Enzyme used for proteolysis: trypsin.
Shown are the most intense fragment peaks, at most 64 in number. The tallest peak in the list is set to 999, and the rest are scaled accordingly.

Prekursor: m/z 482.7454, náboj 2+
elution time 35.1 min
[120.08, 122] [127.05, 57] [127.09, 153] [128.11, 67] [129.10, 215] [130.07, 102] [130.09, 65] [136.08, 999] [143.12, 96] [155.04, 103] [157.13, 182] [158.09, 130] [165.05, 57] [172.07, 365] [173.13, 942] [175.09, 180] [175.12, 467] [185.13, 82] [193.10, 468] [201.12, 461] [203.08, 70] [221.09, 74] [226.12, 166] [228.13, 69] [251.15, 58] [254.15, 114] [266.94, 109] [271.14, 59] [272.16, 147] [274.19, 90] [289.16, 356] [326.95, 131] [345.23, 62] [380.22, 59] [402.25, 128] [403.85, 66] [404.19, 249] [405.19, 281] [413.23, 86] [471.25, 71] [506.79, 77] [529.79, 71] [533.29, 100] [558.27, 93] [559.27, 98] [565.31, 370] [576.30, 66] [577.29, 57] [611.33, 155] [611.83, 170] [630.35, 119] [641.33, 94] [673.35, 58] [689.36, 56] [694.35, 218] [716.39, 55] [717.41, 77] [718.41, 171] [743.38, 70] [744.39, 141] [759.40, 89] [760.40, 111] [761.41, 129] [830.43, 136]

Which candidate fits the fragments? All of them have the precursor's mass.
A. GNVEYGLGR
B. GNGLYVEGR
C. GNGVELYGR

Answer A: GNVEYGLGR.

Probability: 99%
Marked peaks:
* 136.08 = Y immonium
* 175.12 = y1
* 565.31 = y5
* 172.07 = b2
* 694.35 = y6
* 158.09 = y1-NH3
* 402.25 = y4
* 155.04 = b2-NH3
* 228.13 = internal GLG
* 345.23 = y3
* 271.14 = b3